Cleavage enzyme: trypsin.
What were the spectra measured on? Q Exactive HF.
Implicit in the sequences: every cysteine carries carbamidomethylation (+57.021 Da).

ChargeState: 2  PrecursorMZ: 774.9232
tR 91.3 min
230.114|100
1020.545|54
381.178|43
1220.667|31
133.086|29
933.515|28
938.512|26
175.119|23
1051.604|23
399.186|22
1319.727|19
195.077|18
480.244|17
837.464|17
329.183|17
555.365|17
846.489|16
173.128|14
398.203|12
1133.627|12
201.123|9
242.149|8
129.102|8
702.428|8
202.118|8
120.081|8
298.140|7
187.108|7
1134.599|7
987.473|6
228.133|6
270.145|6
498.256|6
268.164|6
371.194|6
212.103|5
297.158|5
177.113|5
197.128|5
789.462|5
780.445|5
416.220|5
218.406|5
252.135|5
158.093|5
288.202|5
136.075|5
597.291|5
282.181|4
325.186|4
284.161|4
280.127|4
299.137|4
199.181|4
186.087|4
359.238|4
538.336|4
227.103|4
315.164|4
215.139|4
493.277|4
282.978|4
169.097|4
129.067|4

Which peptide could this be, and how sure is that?
TQVSLSSGSFPVALR
Confidence in the match: 99%
Other contenders: none

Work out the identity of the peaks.
120.081  imm. F
158.093  y1-17
169.097  internal VS-18
173.128  internal SL-28
175.119  y1
187.108  internal VS
197.128  internal PV
201.123  internal SL
202.118  a2
212.103  b2-18
228.133  internal QV
230.114  b2
268.164  internal PVA
288.202  y2
297.158  internal QVS-18
315.164  internal QVS
329.183  b3
359.238  y3
398.203  b4-18
399.186  b4-17
416.220  b4
538.336  y5-17
555.365  y5
702.428  y6
789.462  y7
846.489  y8
933.515  y9
1020.545  y10
1133.627  y11
1220.667  y12
1319.727  y13

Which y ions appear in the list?
y1, y2, y3, y5, y6, y7, y8, y9, y10, y11, y12 and y13.